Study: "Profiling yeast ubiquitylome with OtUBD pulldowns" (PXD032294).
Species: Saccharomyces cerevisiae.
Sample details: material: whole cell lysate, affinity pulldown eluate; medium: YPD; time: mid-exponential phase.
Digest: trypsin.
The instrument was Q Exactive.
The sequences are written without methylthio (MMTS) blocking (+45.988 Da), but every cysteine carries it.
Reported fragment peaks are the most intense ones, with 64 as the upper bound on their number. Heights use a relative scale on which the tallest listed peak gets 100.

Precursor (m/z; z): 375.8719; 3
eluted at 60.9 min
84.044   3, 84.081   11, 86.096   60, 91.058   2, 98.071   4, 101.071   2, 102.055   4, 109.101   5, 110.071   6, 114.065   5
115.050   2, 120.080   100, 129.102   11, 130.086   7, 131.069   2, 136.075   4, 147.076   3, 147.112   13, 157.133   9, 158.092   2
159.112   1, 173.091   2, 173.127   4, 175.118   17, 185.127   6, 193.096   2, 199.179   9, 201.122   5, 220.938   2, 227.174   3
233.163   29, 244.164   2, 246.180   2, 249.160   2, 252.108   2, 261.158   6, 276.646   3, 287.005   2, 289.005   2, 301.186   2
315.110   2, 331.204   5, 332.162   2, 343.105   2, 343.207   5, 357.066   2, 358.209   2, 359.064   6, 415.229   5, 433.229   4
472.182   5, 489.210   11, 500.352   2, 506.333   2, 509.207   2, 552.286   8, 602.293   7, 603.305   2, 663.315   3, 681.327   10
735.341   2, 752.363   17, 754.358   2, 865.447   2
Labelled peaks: 84.044 E-H2O immonium; 84.081 K-NH3 immonium; 86.096 L/I immonium; 102.055 E immonium; 110.071 H immonium; 120.080 F immonium; 129.102 y1-H2O; 130.086 y1-NH3; 147.112 y1; 157.133 LA-CO internal; 185.127 LA internal; 199.179 LL-CO internal; 227.174 LL internal; 233.163 a2; 244.164 y2; 252.108 HN internal; 261.158 b2; 276.646 y5²⁺; 301.186 y3; 332.162 y6-H2O²⁺; 415.229 y4; 433.229 y8²⁺; 552.286 y5; 663.315 y6-H2O; 681.327 y6; 735.341 y7-NH3; 752.363 y7; 865.447 y8
ID: FLLAEHNGPK (firm, 99%)
PTMs: none
Elemental formula: C52H80N14O14
Calculated mass: 1124.5978 Da
Mass error: -3.5 ppm
Share of listed intensity explained: 73%
Bond coverage: 8 of 9
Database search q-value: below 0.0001
From protein: Arrestin-related trafficking adapter 6 (ALY1, P36117)
Residues: 415-424
Organism: Saccharomyces cerevisiae
Measured neutral mass: 1124.594 Da
Order not shown by the fragments: F1-L2